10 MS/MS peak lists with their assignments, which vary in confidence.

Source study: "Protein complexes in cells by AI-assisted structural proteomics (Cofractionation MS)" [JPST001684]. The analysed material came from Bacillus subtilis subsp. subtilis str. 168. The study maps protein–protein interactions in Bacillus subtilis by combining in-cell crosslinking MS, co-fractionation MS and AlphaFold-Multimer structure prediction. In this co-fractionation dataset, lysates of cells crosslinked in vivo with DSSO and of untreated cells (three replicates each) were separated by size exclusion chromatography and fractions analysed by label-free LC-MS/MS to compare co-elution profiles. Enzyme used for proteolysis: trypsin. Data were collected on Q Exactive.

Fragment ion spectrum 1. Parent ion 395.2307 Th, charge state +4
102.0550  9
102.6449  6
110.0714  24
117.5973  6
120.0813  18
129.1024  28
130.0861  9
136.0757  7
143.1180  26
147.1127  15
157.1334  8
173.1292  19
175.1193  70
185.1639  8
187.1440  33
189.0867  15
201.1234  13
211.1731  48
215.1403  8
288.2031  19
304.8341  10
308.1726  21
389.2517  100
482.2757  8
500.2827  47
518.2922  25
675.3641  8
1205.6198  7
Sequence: ITHKPVVTSPETIR, probability 90%
Modifications: none | Elemental formula: C70H120N20O21 | Calculated mass: 1576.8937 Da | Precursor mass error: +0.0 ppm | Order taken from the database: I1-T2, H3-S9
Labelled peaks: 102.06 = E immonium; 110.07 = H immonium; 173.13 = int VT-CO; 175.12 = y1; 187.14 = a2; 189.09 = int TS; 201.12 = int VT; 215.14 = b2; 288.20 = y2; 308.17 = y5^2; 389.25 = y3; 500.28 = y4-H2O; 518.29 = y4

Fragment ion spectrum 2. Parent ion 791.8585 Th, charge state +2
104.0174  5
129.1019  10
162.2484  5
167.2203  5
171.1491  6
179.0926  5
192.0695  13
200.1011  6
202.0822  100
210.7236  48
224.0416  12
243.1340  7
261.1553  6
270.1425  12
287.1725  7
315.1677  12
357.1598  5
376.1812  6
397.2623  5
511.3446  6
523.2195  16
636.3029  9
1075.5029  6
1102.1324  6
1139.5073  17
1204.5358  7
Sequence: SNIEC[+71.0371]DTLIM[+15.9949]DNK, probability 90%
Labelled peaks: 129.10 = y1-H2O; 202.08 = b2; 243.13 = int IE; 261.16 = y2; 287.17 = a3; 315.17 = b3; 376.18 = y3; 523.22 = y4; 636.30 = y5; 1075.50 = y9-CH4SO; 1139.51 = y9

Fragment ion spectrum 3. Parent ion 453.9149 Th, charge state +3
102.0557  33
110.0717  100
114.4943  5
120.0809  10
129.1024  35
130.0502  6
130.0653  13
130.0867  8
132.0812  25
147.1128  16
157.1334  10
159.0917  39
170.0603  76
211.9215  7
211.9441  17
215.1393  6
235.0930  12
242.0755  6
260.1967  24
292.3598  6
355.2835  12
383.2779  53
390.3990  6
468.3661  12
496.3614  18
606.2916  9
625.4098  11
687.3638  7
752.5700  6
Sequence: RLLIEEGC[+71.0371]DIK, probability 90%
Labelled peaks: 102.06 = E immonium; 129.10 = y1-H2O; 130.09 = y1-NH3; 147.11 = y1; 260.20 = y2; 355.28 = a3; 383.28 = b3; 468.37 = a4; 496.36 = b4; 606.29 = y5; 625.41 = b5

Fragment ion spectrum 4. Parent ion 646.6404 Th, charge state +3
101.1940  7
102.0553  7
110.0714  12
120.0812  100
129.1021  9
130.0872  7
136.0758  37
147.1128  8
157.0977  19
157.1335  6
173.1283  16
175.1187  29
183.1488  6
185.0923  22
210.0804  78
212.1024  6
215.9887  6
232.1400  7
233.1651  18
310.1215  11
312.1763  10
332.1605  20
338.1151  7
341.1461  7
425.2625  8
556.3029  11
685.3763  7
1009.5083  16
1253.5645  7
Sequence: SPFIC[+71.0371]YM[+15.9949]PNELMIHR, probability 90%
Labelled peaks: 102.06 = E immonium; 110.07 = H immonium; 120.08 = F immonium; 136.08 = Y immonium; 157.10 = a2; 175.12 = y1; 185.09 = b2; 212.10 = int PN; 310.12 = int C[+71.0371]Y-CO; 312.18 = y2; 332.16 = b3; 338.12 = int C[+71.0371]Y; 341.15 = int PNE; 425.26 = y3; 556.30 = y4

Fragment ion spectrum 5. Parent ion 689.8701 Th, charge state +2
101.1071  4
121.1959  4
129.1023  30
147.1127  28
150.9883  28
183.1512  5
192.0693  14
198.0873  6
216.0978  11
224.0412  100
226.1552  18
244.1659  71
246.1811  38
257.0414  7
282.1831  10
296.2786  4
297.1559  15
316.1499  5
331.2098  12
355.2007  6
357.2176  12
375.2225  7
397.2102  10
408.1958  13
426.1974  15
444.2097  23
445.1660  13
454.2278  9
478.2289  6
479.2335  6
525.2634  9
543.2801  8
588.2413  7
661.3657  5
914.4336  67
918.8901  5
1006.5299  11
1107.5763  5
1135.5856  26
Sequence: DIRIEHIEEPK, probability 90%
Modifications: none | Elemental formula: C60H99N17O20 | Calculated mass: 1377.7252 Da | Precursor mass error: +0.3 ppm | Order taken from the database: D1-E8
Labelled peaks: 101.11 = K immonium; 129.10 = y1-H2O; 147.11 = y1; 226.16 = y2-H2O; 244.17 = y2; 355.20 = y3-H2O; 357.22 = a3; 1006.53 = b8; 1107.58 = a9; 1135.59 = b9

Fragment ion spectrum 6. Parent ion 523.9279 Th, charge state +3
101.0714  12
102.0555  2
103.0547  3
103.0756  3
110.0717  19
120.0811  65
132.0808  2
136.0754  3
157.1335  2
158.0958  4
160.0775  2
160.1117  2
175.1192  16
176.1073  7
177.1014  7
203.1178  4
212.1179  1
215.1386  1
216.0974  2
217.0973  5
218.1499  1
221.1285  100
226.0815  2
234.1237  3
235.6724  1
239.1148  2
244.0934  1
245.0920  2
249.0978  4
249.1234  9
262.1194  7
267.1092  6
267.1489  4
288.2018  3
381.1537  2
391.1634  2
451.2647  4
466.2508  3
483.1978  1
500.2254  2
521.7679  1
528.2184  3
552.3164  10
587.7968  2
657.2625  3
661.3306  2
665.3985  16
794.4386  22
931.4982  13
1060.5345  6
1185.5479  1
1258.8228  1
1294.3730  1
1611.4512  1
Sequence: TFSSC[+71.0371]SAVAPKTGSR, probability 60%; alternatively other, probability 40%
Labelled peaks: 120.08 = F immonium; 175.12 = y1; 221.13 = a2; 249.12 = b2; 661.33 = y13^2

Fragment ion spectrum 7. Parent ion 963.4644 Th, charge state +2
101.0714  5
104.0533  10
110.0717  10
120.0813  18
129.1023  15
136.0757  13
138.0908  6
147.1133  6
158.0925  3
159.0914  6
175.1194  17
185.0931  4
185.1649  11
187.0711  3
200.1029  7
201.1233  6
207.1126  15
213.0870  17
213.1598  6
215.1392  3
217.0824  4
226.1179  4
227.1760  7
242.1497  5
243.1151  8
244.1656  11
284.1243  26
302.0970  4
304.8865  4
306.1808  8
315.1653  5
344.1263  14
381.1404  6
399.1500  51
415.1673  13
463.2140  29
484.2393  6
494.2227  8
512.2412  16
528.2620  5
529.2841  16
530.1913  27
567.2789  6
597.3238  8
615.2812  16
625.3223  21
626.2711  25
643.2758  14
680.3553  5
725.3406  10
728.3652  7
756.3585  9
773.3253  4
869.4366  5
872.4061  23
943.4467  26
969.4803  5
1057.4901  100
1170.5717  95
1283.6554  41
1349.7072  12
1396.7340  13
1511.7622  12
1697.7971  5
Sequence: MPDADLLINAFVYC[+71.0371]NR, probability 90%
Labelled peaks: 104.05 = M immonium; 120.08 = F immonium; 136.08 = Y immonium; 158.09 = y1-NH3; 175.12 = y1; 185.09 = int PD-CO; 187.07 = int DA; 213.09 = int PD; 227.18 = int LL; 284.12 = int PDA; 302.10 = int DAD; 344.13 = b3; 399.15 = int PDAD; 415.17 = b4; 463.21 = y3; 530.19 = b5; 615.28 = a6; 625.32 = int PDADLL; 626.27 = y4; 643.28 = b6; 725.34 = y5; 728.37 = a7; 756.36 = b7; 869.44 = b8; 872.41 = y6; 943.45 = y7; 1057.49 = y8; 1170.57 = y9; 1283.66 = y10; 1396.73 = y11; 1511.76 = y12

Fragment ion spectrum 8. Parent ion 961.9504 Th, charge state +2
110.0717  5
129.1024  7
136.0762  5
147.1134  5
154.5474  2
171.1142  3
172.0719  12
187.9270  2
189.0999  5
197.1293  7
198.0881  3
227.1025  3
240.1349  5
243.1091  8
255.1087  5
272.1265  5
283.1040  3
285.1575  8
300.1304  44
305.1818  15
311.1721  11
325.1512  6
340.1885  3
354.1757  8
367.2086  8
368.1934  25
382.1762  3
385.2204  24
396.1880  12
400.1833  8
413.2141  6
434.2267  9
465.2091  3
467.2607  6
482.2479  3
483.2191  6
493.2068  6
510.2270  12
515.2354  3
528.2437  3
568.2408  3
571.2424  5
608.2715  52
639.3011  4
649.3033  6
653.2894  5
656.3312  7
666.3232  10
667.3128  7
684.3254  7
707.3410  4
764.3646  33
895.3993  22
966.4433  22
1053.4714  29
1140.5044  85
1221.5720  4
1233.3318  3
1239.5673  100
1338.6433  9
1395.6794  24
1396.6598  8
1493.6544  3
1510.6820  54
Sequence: GANGIDGVVSSAMGVC[+71.0371]EGTK, probability 90%
Labelled peaks: 129.10 = y1-H2O; 147.11 = y1; 171.11 = int GI; 172.07 = int NG; 243.11 = b3; 272.13 = int DGV; 283.10 = b4-NH3; 285.16 = int NGI; 300.13 = b4; 305.18 = y3; 385.22 = a5; 396.19 = b5-NH3; 400.18 = int NGID; 413.21 = b5; 434.23 = y4; 510.23 = b6-H2O; 528.24 = b6; 568.24 = b7-NH3; 608.27 = y5; 666.32 = b8-H2O; 667.31 = b8-NH3; 684.33 = b8; 707.34 = y6; 764.36 = y7; 895.40 = y8; 966.44 = y9; 1053.47 = y10; 1140.50 = y11; 1221.57 = y12-H2O; 1239.57 = y12; 1338.64 = y13; 1395.68 = y14; 1493.65 = y15-NH3; 1510.68 = y15

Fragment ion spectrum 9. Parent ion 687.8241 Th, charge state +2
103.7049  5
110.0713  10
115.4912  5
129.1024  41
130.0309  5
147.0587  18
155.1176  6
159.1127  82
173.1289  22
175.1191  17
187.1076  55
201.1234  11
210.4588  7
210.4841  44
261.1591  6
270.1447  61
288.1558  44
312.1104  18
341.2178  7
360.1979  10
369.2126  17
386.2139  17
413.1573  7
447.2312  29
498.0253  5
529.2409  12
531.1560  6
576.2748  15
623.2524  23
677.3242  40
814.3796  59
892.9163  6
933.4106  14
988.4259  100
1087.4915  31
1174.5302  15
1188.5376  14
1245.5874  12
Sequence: SVTVC[+71.0371]HTESGQR, probability 90%
Labelled peaks: 110.07 = H immonium; 159.11 = a2; 173.13 = int VT-CO; 175.12 = y1; 187.11 = b2; 201.12 = int VT; 270.14 = b3-H2O; 288.16 = b3; 312.11 = int C[+71.0371]H; 360.20 = y3; 369.21 = b4-H2O; 413.16 = int C[+71.0371]HT; 447.23 = y4; 576.27 = y5; 677.32 = y6; 814.38 = y7; 988.43 = y8; 1087.49 = y9; 1188.54 = y10

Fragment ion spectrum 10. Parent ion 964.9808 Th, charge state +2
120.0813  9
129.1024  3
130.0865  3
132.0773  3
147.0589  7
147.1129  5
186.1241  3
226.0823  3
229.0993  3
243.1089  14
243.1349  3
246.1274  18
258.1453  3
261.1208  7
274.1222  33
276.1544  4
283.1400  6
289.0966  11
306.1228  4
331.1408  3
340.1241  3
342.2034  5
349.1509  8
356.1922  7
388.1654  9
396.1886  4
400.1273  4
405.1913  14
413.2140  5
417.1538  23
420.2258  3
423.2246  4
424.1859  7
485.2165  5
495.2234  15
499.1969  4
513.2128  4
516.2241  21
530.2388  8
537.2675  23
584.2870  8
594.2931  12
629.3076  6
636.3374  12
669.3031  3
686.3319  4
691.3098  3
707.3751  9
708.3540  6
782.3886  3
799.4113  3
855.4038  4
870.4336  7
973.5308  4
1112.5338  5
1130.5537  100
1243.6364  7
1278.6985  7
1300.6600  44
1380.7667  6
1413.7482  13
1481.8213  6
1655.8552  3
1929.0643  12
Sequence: VC[+71.0371]NQIGIPYYAVNFEK, probability 90%
Labelled peaks: 120.08 = F immonium; 129.10 = y1-H2O; 130.09 = y1-NH3; 147.11 = y1; 243.11 = int NQ; 246.13 = a2; 258.15 = y2-H2O; 274.12 = b2; 276.15 = y2; 289.10 = int C[+71.0371]N; 356.19 = int NQI; 388.17 = b3; 413.21 = int NQIG; 417.15 = int C[+71.0371]NQ; 423.22 = y3; 424.19 = int PYY; 495.22 = int PYYA; 499.20 = b4-NH3; 516.22 = b4; 530.24 = int C[+71.0371]NQI; 537.27 = y4; 594.29 = int PYYAV; 629.31 = b5; 636.34 = y5; 669.30 = b6-NH3; 686.33 = b6; 707.38 = y6; 782.39 = b7-NH3; 799.41 = b7; 870.43 = y7; 1112.53 = y9-H2O; 1130.55 = y9; 1243.64 = y10; 1300.66 = y11; 1413.75 = y12; 1655.86 = y14